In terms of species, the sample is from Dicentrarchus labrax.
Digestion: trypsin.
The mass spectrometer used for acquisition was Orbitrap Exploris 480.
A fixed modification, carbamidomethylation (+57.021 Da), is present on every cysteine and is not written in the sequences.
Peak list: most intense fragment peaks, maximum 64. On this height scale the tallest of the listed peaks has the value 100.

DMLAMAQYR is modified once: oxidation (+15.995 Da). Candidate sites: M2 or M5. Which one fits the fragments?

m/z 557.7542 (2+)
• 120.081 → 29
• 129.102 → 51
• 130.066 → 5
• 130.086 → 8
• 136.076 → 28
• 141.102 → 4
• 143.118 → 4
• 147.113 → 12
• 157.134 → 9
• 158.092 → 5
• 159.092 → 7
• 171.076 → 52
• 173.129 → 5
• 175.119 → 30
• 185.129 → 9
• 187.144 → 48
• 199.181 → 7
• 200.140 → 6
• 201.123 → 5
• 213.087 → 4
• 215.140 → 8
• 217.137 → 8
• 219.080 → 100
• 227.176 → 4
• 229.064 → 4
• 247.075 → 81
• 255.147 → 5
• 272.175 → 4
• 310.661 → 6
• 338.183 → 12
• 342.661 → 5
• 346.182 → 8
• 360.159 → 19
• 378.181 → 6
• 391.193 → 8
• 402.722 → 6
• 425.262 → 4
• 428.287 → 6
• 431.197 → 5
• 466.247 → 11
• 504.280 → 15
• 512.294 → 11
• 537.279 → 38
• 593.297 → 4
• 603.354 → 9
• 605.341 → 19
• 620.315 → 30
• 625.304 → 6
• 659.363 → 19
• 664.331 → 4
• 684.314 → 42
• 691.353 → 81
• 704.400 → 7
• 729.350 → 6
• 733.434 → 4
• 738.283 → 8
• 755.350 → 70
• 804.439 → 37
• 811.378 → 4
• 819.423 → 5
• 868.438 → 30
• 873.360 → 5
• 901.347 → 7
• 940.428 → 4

The site is M5: DMLAM[+15.9949]AQYR. A modification at M5 accounts for b2 at 247.075, y5 at 684.314 and y6 at 755.350, whereas one at M2 does not.

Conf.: 0.99
Ions assigned:
  136.076 imm Y
  157.134 int. LA-28
  158.092 y1-17
  175.119 y1
  185.129 int. LA
  219.080 a2
  229.064 b2-18
  247.075 b2
  310.661 y5-64^2+
  338.183 y2
  342.661 y5^2+
  346.182 y6-64^2+
  360.159 b3
  378.181 y6^2+
  431.197 b4
  466.247 y3
  537.279 y4
  620.315 y5-64
  684.314 y5
  691.353 y6-64
  755.350 y6
  804.439 y7-64
  868.438 y7